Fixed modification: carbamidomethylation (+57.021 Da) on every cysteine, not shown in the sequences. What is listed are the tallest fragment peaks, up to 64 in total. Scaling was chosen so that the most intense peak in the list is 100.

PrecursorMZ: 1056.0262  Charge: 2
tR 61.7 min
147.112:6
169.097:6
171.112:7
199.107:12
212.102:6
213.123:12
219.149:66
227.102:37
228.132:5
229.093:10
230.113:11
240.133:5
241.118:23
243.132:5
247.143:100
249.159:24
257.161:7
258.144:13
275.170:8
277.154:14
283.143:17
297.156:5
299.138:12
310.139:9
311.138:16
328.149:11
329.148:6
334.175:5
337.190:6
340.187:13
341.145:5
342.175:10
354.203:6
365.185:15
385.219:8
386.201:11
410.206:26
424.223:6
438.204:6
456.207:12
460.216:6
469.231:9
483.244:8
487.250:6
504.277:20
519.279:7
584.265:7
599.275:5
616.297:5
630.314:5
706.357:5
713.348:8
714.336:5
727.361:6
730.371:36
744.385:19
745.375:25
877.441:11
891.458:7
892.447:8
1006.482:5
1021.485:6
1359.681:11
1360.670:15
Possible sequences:
1) VFYLGGNPEIEFPE(me)TQEK (prob. 55%)
2) VFYLGGNPEIEFPETQE(me)K (prob. 20%)
3) none of these (prob. 25%)
Localization is not certain.
Peak annotations (best match): {"147.112": "y1", "219.149": "a2", "228.132": "internal LGG", "229.093": "internal GGN", "247.143": "b2", "258.144": "y2-18", "334.175": "internal YLG", "340.187": "internal PEI", "341.145": "internal NPE", "342.175": "internal LGGN", "386.201": "y3-18", "410.206": "b3", "424.223": "internal FYL", "469.231": "internal PEIE", "487.250": "y4-18", "616.297": "internal PEIEF", "630.314": "y5-18", "713.348": "internal PEIEFP", "727.361": "y6-18", "745.375": "y6", "892.447": "y7", "1006.482": "y17^2", "1021.485": "y8", "1360.670": "y11"}

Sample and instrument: Enzyme: trypsin. Dissociation method: HCD.